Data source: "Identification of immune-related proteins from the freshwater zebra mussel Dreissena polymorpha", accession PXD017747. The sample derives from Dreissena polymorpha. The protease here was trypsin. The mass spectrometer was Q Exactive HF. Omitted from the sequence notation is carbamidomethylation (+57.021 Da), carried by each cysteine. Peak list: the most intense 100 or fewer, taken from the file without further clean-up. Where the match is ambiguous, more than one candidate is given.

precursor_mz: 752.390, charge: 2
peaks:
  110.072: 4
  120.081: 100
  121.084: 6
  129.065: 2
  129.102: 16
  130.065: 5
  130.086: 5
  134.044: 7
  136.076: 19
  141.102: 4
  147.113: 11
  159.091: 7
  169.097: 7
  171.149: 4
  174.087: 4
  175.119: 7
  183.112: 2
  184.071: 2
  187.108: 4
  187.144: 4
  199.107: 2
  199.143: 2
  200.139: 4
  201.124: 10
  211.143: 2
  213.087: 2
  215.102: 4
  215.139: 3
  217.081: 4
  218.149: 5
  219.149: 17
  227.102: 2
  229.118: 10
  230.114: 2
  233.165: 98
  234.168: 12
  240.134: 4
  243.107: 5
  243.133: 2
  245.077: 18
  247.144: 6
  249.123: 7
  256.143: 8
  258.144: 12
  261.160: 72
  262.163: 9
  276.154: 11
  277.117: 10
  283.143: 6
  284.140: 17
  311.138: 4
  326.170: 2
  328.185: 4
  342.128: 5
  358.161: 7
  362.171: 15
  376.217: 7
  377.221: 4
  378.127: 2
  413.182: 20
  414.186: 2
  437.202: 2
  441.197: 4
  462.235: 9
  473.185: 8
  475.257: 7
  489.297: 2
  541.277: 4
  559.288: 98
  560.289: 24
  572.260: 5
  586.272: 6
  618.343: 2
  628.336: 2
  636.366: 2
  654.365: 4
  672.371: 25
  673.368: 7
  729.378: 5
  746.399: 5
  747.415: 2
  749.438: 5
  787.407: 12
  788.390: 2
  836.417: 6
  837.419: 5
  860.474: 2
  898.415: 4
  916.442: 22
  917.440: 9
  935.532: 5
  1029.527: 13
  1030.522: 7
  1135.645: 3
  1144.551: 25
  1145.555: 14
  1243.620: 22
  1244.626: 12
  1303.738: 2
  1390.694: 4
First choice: IFVDIEDLPWEK
Confidence in the match: almost certain, 99%
Modified residues: none; Bonds covered: 10 of 11; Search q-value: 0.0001; Precursor neutral mass: 1502.765 Da; Order not fixed by the main ion series: E6-D7
Peak annotations: immonium F 120.08, immonium F iso1 121.08, y1-H2O 129.10, y1-NH3 130.09, y1 147.11, immonium W 159.09, internal VD-CO 187.11, internal DI-CO 201.12, internal LP 211.14, internal VD 215.10, internal IE-CO 215.14, internal ED-CO 217.08, internal FV-CO 219.15, internal DI 229.12, a2 233.17, a2 iso1 234.17, internal IE 243.13, internal ED 245.08, internal FV 247.14, internal PW-CO 256.14, y2-H2O 258.14, b2 261.16, b2 iso1 262.16, y2 276.15, internal PW 284.14, internal DLP 326.17, internal VDI 328.19, internal DIE 358.16, internal FVD 362.17, internal PWE 413.18, internal PWE iso1 414.19, y3 462.24, internal DIED 473.19, b4 475.26, y4-H2O 541.28, y4 559.29, y4 iso1 560.29, y5-H2O 654.37, y5 672.37, y5 iso1 673.37, y7 916.44, y7 iso1 917.44, y8 1029.53, y8 iso1 1030.52, y9 1144.55, y9 iso1 1145.56, y10 1243.62, y10 iso1 1244.63, y11 1390.69